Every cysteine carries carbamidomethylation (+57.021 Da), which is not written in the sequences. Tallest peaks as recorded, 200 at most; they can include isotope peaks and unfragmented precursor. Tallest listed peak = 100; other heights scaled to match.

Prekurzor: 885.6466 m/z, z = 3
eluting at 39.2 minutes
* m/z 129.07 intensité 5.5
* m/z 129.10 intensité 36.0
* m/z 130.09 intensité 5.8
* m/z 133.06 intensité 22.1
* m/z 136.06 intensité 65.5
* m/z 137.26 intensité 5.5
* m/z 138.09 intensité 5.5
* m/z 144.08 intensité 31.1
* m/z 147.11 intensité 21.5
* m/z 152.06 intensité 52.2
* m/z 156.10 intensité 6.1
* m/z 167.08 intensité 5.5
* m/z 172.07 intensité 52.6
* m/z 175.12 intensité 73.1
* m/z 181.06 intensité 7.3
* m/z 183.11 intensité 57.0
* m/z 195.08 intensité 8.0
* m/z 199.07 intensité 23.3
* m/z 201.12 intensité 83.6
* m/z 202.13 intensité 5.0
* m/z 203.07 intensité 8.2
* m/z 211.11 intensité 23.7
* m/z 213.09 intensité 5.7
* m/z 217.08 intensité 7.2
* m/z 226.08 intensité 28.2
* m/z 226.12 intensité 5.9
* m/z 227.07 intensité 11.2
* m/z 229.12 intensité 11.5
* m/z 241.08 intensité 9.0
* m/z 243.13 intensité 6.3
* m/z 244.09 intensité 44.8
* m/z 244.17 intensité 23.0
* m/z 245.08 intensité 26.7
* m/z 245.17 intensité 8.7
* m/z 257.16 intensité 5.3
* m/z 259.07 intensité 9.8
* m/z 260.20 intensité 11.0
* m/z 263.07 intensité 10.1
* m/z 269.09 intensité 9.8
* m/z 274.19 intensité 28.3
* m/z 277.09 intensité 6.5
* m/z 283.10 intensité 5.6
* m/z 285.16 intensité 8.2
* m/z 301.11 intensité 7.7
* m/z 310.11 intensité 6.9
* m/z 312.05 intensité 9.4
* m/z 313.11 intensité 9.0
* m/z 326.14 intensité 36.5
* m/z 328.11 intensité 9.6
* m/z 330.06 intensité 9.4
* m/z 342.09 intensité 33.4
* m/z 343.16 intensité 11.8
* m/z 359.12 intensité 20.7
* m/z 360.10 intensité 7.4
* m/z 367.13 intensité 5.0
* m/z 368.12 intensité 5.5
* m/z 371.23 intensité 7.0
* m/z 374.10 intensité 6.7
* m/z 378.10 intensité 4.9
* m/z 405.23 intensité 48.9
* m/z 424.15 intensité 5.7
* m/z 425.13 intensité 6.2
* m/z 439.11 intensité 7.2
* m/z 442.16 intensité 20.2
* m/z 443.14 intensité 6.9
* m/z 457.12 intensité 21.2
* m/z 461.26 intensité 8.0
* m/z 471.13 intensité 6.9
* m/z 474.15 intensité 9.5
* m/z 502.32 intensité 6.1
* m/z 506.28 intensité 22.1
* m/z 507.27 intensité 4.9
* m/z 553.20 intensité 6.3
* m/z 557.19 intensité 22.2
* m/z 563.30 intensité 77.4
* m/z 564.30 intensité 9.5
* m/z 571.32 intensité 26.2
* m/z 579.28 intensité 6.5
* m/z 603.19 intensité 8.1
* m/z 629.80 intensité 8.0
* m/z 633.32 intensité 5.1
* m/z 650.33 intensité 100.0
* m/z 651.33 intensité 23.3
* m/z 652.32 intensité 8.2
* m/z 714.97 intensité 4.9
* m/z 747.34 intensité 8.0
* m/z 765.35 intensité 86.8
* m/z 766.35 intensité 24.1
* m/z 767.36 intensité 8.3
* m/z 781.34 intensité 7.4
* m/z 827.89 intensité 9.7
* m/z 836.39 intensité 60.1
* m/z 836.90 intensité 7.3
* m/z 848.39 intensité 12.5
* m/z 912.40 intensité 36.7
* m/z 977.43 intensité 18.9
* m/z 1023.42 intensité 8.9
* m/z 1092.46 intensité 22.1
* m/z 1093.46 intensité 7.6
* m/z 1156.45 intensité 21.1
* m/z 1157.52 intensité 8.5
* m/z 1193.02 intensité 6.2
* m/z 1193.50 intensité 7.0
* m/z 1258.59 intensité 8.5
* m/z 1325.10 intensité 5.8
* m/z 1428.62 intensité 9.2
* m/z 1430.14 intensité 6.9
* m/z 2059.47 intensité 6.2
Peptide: EVDQDDEENS[Phospho]EEDEM[Oxidation]DSGTMVR 0.90
Molecular formula: C97H152N27O54PS2
Mass error: +0.9 ppm
Bond coverage: 10 of 21
From protein: Serine/threonine-protein kinase 4 (Stk4, Q9JI11)
Organism: Mus musculus
Observed mass: 2653.918 Da
Order not fixed by the main ion series: E1-V2, D3-E12, D13-E14
Fragment ions: 175.12 [y_1] | 201.12 [a_2] | 202.13 [a_2 13C] | 211.11 [b_2-H2O] | 229.12 [b_2] | 257.16 [y_2-NH3] | 274.19 [y_2] | 326.14 [b_3-H2O] | 342.09 [int. DDE-H2O] | 343.16 [int. VDQ] | 359.12 [int. DQD] | 360.10 [int. DDE] | 405.23 [y_3] | 474.15 [int. DQDD] | 506.28 [y_4] | 563.30 [y_5] | 564.30 [y_5 13C] | 650.33 [y_6] | 651.33 [y_6 13C] | 747.34 [y_7-H2O] | 765.35 [y_7] | 766.35 [y_7 13C] | 767.36 [y_7 13C2] | 848.39 [y_8-CH4SO] | 912.40 [y_8] | 977.43 [y_9-CH4SO] | 1023.42 [y_9-H2O] | 1092.46 [y_10-CH4SO] | 1093.46 [y_10-CH4SO 13C] | 1156.45 [y_10]

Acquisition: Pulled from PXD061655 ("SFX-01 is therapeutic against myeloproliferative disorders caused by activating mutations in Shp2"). Sample species: Mus musculus. Cleavage enzyme: trypsin. The mass spectrometer used for acquisition was Q Exactive.